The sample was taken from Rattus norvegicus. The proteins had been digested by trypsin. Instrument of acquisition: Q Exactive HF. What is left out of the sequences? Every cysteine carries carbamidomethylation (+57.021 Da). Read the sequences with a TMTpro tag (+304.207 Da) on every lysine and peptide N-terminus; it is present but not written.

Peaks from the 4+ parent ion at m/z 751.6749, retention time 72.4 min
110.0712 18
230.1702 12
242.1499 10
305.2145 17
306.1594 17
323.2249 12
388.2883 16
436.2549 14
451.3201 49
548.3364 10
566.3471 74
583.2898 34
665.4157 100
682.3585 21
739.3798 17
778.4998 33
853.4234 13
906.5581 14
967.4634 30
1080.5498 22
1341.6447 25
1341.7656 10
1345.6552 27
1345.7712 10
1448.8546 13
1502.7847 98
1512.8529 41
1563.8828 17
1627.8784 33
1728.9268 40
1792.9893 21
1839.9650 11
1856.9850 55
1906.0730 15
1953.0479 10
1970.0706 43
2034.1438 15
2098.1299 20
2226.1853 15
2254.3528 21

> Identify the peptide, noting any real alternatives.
{"MM[+15.9949]VGNNLKDTQLQQIVDK": "99%"}

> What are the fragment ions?
665.4157: y3 | 566.3471: y2 | 1856.9850: b11 | 451.3201: y1 | 1970.0706: b12 | 1512.8529: b8 | 1728.9268: b10 | 583.2898: b2 | 778.4998: y4 | 1627.8784: b9 | 967.4634: b6 | 1080.5498: b7 | 1792.9893: b11-CH4SO | 682.3585: b3 | 2098.1299: b13 | 305.2145: intact tag | 1563.8828: b9-CH4SO | 739.3798: b4 | 1906.0730: b12-CH4SO | 2226.1853: b14 | 906.5581: y5 | 436.2549: b1 | 1448.8546: b8-CH4SO | 853.4234: b5 | 1839.9650: b11-NH3 | 1953.0479: b12-NH3 | 242.1499: QL internal | 548.3364: y2-H2O

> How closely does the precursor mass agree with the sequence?
Compared with the calculated m/z (751.6751), the error amounts to -0.3 ppm.

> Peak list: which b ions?
b1, b2, b3, b4, b5, b6, b7, b8, b9, b10, b11, b12, b13 and b14.

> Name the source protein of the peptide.
Calcineurin subunit B type 1 (Ppp3r1, P63100), residues 118 to 135.

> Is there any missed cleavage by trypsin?
Number missed: 1, directly after K8.